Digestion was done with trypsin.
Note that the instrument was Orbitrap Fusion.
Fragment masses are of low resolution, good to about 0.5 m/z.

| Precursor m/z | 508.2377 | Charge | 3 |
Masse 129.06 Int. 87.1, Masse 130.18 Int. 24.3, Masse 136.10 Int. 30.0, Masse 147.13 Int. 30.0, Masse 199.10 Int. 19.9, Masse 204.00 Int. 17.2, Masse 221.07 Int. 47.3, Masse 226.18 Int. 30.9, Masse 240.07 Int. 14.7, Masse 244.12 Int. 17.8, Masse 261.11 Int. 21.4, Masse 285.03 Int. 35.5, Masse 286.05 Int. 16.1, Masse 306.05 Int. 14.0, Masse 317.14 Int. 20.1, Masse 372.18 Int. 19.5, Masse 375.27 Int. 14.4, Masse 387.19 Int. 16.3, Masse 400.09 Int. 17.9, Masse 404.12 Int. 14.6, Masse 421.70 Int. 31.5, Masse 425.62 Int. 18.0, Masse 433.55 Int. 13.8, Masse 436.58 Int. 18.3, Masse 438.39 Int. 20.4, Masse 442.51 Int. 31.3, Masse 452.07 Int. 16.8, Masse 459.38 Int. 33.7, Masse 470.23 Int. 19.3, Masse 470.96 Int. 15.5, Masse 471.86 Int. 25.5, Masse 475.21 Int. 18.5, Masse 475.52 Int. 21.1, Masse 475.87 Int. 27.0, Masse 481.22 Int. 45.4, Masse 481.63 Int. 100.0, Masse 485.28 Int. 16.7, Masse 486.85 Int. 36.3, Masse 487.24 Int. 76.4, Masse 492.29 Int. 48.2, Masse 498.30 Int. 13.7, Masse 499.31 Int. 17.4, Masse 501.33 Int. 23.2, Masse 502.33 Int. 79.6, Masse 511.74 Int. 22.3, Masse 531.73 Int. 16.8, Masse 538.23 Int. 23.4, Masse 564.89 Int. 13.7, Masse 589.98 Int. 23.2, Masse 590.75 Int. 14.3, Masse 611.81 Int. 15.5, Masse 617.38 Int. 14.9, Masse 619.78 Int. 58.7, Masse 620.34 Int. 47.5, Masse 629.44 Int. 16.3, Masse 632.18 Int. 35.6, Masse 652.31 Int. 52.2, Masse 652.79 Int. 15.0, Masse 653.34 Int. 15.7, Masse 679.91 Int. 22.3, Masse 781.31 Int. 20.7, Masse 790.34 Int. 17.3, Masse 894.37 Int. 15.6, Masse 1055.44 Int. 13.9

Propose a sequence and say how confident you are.
M(+15.99)HSEKLENYNNK (confidence 98%)

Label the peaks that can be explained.
129.06 y1-H2O+; 136.10 imm. Y; 147.13 y1+; 244.12 y2-NH3+; 261.11 y2+; 285.03 b2+; 372.18 b3+; 375.27 y3+; 421.70 b10+++; 459.38 y11+++; 502.33 precursor-H2O+++; 511.74 y8++; 538.23 y4+; 619.78 y10++; 632.18 b10++; 652.31 y5+; 781.31 y6+; 894.37 y7+

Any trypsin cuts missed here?
Missed cleavage count: 1; located after K5.

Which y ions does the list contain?
y1, y2, y3, y4, y5, y6, y7, y8, y10 and y11.

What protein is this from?
Carboxyl transferase (Nmar_0272, A9A340), residues 1 to 12.

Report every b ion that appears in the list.
b2, b3 and b10.